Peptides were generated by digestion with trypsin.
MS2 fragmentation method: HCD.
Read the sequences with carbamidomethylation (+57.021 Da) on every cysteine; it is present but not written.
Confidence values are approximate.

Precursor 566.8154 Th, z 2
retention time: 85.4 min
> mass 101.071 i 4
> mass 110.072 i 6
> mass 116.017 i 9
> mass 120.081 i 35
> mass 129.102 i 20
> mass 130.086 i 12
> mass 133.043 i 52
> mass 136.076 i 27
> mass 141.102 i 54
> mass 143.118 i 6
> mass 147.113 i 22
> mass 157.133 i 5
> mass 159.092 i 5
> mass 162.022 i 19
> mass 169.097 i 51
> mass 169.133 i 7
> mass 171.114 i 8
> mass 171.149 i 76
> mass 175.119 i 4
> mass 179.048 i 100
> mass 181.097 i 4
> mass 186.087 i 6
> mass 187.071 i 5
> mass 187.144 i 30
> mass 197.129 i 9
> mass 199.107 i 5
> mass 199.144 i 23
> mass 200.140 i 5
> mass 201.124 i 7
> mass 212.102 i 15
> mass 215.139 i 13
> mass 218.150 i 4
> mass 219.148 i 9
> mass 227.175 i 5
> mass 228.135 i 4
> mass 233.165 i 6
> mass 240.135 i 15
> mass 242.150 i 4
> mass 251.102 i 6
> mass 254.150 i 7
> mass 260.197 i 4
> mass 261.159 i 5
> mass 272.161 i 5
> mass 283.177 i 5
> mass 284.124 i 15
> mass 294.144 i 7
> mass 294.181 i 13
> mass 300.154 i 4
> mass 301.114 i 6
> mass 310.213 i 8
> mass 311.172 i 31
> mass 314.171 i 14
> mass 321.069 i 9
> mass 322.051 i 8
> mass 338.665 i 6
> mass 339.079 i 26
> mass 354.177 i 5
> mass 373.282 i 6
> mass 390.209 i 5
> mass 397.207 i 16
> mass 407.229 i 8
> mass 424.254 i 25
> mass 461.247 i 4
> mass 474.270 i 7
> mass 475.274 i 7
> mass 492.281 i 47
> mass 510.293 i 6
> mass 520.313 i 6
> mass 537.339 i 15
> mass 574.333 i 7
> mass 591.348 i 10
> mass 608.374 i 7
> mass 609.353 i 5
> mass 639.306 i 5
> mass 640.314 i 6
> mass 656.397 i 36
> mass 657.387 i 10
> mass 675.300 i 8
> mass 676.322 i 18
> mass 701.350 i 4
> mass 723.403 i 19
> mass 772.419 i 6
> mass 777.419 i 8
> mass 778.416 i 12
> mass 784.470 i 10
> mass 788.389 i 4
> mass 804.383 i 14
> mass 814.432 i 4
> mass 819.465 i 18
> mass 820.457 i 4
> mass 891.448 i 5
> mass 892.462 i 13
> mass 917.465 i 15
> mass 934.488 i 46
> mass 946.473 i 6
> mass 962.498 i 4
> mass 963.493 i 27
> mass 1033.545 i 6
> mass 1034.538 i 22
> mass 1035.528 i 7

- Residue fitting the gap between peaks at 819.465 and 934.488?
  The spacing of 115.023 matches aspartate (D), whose residue mass is 115.027.

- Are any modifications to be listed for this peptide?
  No, none to report.

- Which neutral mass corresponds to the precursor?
  1131.616 Da, from (m/z − 1.00728) × 2.

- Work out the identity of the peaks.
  {"147.113": "y(1) +K", "260.197": "y(2) +I", "373.282": "y(3) +L", "656.397": "y(6) +PAD", "819.465": "y(7) +Y", "934.488": "y(8) +D", "199.144": "b(2) +VV", "314.171": "b(3) +D", "129.102": "y(1)-H2O", "130.086": "y(1)-NH3", "917.465": "y(8)-NH3", "171.149": "a(2)", "284.124": "int PAD", "300.154": "int ADL", "397.207": "int PADL", "510.293": "int PADLI", "136.076": "immonium Y"}

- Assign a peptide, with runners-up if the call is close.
  VVDYPADLIK (near certain, 99%)